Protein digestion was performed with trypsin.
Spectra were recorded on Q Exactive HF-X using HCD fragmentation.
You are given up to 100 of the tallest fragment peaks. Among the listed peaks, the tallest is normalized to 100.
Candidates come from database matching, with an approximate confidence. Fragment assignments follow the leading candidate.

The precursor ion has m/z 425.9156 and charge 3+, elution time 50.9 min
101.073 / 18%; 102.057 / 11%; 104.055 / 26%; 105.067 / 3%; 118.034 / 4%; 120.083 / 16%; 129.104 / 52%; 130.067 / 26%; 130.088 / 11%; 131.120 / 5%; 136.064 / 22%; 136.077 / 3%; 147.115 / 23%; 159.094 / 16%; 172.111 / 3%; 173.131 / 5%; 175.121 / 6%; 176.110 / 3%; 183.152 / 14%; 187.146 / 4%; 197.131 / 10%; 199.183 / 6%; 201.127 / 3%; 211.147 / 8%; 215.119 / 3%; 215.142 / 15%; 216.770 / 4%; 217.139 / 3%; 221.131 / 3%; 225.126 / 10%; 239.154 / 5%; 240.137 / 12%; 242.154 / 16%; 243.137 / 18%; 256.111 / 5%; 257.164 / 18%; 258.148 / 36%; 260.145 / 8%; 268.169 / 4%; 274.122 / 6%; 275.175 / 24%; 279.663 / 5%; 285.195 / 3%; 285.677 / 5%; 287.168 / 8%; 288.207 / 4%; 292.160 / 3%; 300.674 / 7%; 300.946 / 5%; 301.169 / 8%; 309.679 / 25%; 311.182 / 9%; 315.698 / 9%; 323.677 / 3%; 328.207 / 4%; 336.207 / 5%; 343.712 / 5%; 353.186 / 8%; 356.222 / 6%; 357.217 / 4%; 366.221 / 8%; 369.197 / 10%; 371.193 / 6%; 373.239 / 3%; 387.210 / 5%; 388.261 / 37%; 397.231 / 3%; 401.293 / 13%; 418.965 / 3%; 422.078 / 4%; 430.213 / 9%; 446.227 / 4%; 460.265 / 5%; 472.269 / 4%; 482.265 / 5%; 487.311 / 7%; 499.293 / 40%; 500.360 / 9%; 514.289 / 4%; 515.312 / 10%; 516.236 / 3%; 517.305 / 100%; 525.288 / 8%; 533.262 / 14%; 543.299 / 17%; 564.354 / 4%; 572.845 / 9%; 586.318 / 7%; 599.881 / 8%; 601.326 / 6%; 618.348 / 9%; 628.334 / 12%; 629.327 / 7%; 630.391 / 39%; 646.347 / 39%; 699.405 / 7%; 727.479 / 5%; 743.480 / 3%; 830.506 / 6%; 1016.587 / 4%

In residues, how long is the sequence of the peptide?
The peptide is 10 residues long.

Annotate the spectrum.
m/z 147.115: y1+ +K
m/z 275.175: y2+ +Q
m/z 388.261: y3+ +L
m/z 517.305: y4+ +E
m/z 630.391: y5+ +I
m/z 315.698: y5++
m/z 743.480: y6+ +L
m/z 830.506: y7+ +S
m/z 1016.587: y8+ +W
m/z 572.845: y9++ +K
m/z 260.145: b2+ +MK
m/z 446.227: b3+ +W
m/z 533.262: b4+ +S
m/z 646.347: b5+ +L
m/z 323.677: b5++
m/z 129.104: y1-H2O+
m/z 130.088: y1-NH3+
m/z 257.164: y2-H2O+
m/z 258.148: y2-NH3+
m/z 499.293: y4-H2O+
m/z 516.236: b4-NH3+
m/z 628.334: b5-H2O+
m/z 629.327: b5-NH3+
m/z 618.348: a5+
m/z 173.131: int SL-CO
m/z 201.127: int SL
m/z 215.142: int IE-CO
m/z 225.126: int IE-H2O
m/z 242.154: int LQ
m/z 243.137: int IE
m/z 256.111: int WS-H2O
m/z 274.122: int WS
m/z 356.222: int LIE
m/z 369.197: int WSL-H2O
m/z 387.210: int WSL
m/z 101.073: Q immonium
m/z 102.057: E immonium
m/z 104.055: M immonium
m/z 159.094: W immonium

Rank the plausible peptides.
MKWSLIELQK [0.90] / MKWSLLELQK [0.05]

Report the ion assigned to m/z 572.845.
Identity of m/z 572.845: y9++ - the last 9 residues (KWSLIELQK), charge 2+.